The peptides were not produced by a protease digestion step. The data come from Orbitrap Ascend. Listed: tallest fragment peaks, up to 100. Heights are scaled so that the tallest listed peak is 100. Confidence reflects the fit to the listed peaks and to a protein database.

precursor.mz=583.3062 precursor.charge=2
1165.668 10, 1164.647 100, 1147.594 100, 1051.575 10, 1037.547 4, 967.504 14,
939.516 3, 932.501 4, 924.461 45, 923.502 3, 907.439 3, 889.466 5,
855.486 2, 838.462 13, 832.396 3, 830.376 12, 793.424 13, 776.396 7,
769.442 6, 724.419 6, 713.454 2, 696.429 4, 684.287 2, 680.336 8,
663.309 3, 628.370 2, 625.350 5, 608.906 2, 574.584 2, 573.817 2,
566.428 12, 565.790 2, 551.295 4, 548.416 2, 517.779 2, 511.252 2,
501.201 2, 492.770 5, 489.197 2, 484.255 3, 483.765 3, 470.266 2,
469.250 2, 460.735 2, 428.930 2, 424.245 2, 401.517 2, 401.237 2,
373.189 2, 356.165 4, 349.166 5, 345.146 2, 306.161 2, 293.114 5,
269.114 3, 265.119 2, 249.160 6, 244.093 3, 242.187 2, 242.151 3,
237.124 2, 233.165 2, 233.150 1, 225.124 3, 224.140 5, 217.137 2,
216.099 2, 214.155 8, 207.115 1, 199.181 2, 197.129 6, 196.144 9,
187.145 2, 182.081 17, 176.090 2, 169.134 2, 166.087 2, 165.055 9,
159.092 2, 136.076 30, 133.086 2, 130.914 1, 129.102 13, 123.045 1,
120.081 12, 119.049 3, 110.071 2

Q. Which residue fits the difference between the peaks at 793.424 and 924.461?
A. Difference 131.037, in line with methionine (M) (residue mass 131.040).

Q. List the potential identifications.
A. {"QLMLRVNEY": "99%"}

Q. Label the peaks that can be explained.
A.
* 136.076 = imm Y
* 182.081 = y(1)
* 214.155 = a(2)
* 224.140 = b(2)-18
* 225.124 = b(2)-17
* 242.151 = b(2)
* 293.114 = y(2)-18
* 356.165 = b(3)-17
* 373.189 = b(3)
* 469.250 = b(4)-17
* 483.765 = b(8)-18(2+)
* 484.255 = b(8)-17(2+)
* 492.770 = b(8)(2+)
* 625.350 = b(5)-17
* 663.309 = y(5)-17
* 680.336 = y(5)
* 724.419 = b(6)-17
* 776.396 = y(6)-17
* 793.424 = y(6)
* 838.462 = b(7)-17
* 855.486 = b(7)
* 907.439 = y(7)-17
* 924.461 = y(7)
* 967.504 = b(8)-17
* 1037.547 = y(8)

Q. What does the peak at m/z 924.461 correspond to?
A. Peak at m/z 924.461, assigned y(7): the last 7 residues (MLRVNEY), charge 1+.

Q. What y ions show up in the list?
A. y1, y5, y6, y7 and y8.